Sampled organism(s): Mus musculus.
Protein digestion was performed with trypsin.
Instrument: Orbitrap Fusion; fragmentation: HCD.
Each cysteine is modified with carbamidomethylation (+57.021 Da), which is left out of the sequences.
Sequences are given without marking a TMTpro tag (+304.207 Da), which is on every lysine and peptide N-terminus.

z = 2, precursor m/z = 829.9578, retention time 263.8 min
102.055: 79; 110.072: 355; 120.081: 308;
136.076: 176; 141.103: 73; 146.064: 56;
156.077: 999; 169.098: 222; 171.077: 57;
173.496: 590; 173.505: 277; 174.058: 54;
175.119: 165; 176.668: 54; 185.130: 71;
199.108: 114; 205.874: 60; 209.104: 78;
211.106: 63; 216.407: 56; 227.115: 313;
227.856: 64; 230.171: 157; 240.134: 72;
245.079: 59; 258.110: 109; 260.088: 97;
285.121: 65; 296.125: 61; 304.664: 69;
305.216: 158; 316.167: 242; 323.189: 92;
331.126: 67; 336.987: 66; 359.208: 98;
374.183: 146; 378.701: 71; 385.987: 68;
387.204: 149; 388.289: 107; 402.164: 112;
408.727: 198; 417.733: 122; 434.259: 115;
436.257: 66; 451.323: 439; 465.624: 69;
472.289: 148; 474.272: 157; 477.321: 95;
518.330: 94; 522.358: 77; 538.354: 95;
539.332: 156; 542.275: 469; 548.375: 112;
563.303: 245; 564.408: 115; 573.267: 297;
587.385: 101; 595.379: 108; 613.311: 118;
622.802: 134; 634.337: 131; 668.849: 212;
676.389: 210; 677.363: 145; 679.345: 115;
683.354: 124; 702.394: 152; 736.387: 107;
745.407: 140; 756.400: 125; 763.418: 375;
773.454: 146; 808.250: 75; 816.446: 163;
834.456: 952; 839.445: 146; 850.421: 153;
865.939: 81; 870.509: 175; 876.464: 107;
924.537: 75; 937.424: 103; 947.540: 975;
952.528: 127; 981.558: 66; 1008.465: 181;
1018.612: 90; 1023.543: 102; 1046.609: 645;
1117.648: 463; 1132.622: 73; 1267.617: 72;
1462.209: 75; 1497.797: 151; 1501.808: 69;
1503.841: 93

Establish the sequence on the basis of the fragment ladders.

From precursor m/z 829.9578 and charge 2+, the neutral mass comes to 1657.901 Da.

y series read C-terminus first; origin at water plus a proton (19.018):
y1 156.077: +137.059 = H
y2 227.115: +71.038 = A
y3 374.183: +147.068 = F
y5 542.275: +168.092 = tentatively A + P, order unknown
y6 613.311: +71.036 = A
Interval from the last y ion to the full peptide (MH+): 1045.60 = unidentified residues

We read the b series from the N-terminus, starting from a proton (1.007):
b1 434.259: +433.252 = E with the terminal +304.21
b2 563.303: +129.044 = E
b3 676.389: +113.086 = L/I
b4 763.418: +87.029 = S
b5 834.456: +71.038 = A
b6 947.540: +113.084 = L/I
b7 1046.609: +99.069 = V
b8 1117.648: +71.039 = A
b ion 1503.841: +386.193 = unidentified residues
From: last b ion; to: whole peptide (MH+ - H2O); difference: 137.06 = H

Partial sequence: EELSALVA<gap 168.092>FAH. L is written for L/I.

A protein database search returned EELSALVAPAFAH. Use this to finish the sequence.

PA weighs 168.090, for the gap of 168.092.
The whole peptide comes to 1657.900 Da, against 1657.901 measured.

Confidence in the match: 0.99
Peak labels: 156.077 y1 +H, 227.115 y2 +A, 374.183 y3 +F, 542.275 y5 +PA, 613.311 y6 +A, 434.259 b1 +E, 563.303 b2 +E, 676.389 b3 +L, 763.418 b4 +S, 834.456 b5 +A, 947.540 b6 +L, 1046.609 b7 +V, 1117.648 b8 +A, 1503.841 b12, 209.104 y2-18, 745.407 b4-18, 816.446 b5-18, 1018.612 a7, 141.103 internal AP-28, 169.098 internal AP, 185.130 internal AL, 240.134 internal APA, 316.167 internal PAF, 387.204 internal APAF, 102.055 imm E, 110.072 imm H, 120.081 imm F, 305.216 intact tag